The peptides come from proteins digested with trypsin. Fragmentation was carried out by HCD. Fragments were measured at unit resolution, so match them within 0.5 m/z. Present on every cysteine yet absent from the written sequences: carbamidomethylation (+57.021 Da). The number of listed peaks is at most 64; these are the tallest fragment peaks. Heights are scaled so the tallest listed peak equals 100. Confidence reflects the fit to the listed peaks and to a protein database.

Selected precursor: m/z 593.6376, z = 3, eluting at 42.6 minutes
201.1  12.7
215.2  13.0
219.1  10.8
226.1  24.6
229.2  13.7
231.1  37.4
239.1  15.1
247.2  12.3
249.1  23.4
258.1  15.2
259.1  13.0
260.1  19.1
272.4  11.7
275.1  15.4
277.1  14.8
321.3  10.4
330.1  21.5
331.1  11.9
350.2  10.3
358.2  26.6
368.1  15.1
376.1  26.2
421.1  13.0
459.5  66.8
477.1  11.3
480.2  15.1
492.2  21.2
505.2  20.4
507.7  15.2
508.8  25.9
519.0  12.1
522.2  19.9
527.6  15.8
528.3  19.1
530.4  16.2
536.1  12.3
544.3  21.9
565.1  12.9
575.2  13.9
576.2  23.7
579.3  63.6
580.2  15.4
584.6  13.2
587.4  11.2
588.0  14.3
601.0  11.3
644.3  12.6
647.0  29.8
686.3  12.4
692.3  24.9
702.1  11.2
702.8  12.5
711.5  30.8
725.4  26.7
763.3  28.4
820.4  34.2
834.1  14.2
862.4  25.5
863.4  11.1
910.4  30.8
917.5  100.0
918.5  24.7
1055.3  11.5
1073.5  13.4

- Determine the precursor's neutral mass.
  1777.891 Da, found by subtracting 1.00728 from the m/z and multiplying the difference by 3.

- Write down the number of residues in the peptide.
  It contains 16 residues.

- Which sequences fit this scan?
  (pyro)-QFVETHHPGALSAFVR - 99%

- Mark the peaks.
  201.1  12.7 none
215.2  13.0 none
219.1  10.8 none
226.1  24.6 none
229.2  13.7 none
231.1  37.4 a2
239.1  15.1 none
247.2  12.3 none
249.1  23.4 none
258.1  15.2 none
259.1  13.0 none
260.1  19.1 none
272.4  11.7 none
275.1  15.4 none
277.1  14.8 none
321.3  10.4 none
330.1  21.5 a3
331.1  11.9 none
350.2  10.3 none
358.2  26.6 b3
368.1  15.1 none
376.1  26.2 none
421.1  13.0 y3
459.5  66.8 y9 2+
477.1  11.3 none
480.2  15.1 b8 2+
492.2  21.2 y4
505.2  20.4 none
507.7  15.2 none
508.8  25.9 b9 2+
519.0  12.1 none
522.2  19.9 none
527.6  15.8 y10 2+
528.3  19.1 none
530.4  16.2 none
536.1  12.3 none
544.3  21.9 b10 2+
565.1  12.9 none
575.2  13.9 none
576.2  23.7 none
579.3  63.6 y5
580.2  15.4 y5 isotope
584.6  13.2 none
587.4  11.2 none
588.0  14.3 none
601.0  11.3 b11 2+
644.3  12.6 b12 2+
647.0  29.8 y12 2+
686.3  12.4 none
692.3  24.9 y6
702.1  11.2 none
702.8  12.5 none
711.5  30.8 y13 2+
725.4  26.7 b6
763.3  28.4 y7
820.4  34.2 y8
834.1  14.2 none
862.4  25.5 b7
863.4  11.1 b7 isotope
910.4  30.8 none
917.5  100.0 y9
918.5  24.7 y9 isotope
1055.3  11.5 none
1073.5  13.4 none

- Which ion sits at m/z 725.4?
  m/z 725.4, ion b6, the first 6 residues (QFVETH), charge 1+.